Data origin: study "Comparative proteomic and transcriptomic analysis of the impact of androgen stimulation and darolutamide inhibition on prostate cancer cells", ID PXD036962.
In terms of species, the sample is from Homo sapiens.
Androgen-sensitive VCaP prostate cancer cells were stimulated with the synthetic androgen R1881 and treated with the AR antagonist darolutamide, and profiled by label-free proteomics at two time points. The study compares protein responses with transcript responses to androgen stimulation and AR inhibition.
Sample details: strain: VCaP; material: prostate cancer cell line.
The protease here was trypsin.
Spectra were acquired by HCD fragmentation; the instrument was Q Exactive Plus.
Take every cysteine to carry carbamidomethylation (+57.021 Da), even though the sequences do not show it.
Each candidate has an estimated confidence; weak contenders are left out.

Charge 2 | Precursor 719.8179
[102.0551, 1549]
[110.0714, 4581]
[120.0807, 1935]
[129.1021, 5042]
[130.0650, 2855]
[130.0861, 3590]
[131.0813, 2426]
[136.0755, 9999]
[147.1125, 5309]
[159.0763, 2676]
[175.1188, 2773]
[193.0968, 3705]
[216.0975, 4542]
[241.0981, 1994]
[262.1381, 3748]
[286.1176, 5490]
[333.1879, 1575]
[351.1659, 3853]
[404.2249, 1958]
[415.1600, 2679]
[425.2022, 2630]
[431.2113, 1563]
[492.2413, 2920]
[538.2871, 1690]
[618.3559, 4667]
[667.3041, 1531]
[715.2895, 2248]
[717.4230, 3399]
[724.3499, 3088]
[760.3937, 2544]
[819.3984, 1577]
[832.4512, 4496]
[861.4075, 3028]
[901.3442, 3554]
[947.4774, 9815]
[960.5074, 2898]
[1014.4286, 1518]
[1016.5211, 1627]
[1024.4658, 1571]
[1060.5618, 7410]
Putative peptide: (+27.99)-WAEYHADIYDK
Certainty: very likely
Could also be: -
Modified residues: formylation on the N-terminus
Molecular formula: C67H87N15O21
Theoretical neutral mass: 1437.6201 Da
Precursor error: +0.8 ppm
Share of listed intensity explained: 45%
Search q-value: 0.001
Source protein: 14 kDa phosphohistidine phosphatase (PHPT1, Q9NRX4)
Organism: Homo sapiens
Observed mass: 1437.621 Da
Order taken from the database: W1-A2, A6-D7
Matched peaks:
E immonium	102.0551
H immonium	110.0714
y1-H2O	129.1021
y1-NH3	130.0861
Y immonium	136.0755
y1	147.1125
y2	262.1381
b2	286.1176
b3	415.1600
y3	425.2022
y7++	431.2113
y4	538.2871
y6	724.3499
y7	861.4075
b7	901.3442
b8	1014.4286
y8	1024.4658